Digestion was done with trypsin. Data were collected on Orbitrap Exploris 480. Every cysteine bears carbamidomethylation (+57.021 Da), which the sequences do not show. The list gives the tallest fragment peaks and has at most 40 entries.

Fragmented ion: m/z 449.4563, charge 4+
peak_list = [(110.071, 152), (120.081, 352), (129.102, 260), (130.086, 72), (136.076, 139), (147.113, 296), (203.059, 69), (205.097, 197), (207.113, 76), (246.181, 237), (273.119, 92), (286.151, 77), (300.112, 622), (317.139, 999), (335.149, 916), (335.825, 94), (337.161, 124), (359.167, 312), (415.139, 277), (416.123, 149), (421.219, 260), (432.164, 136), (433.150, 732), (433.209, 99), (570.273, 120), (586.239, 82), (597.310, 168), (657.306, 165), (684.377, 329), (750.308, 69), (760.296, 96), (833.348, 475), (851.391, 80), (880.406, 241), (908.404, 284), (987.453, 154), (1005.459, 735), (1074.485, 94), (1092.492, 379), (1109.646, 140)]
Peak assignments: 570.273 (y(6)), 657.306 (y(7) +S), 851.391 (y(9) +GH), 908.404 (y(10) +G), 1005.459 (y(11) +P), 335.825 (y(11)^3), 1092.492 (y(12) +S), 987.453 (y(11)-H2O), 1074.485 (y(12)-H2O), 586.239 (b(9)-H2O), 110.071 (H immonium), 120.081 (F immonium)
Candidates:
1. GGFGGGGGGVSPGGHSHSGGGR - fairly high
Modified residues: none
Molecular formula: C72H107N29O26
Monoisotopic mass: 1793.7942 Da
Error: +1.1 ppm
Explained intensity: 26%
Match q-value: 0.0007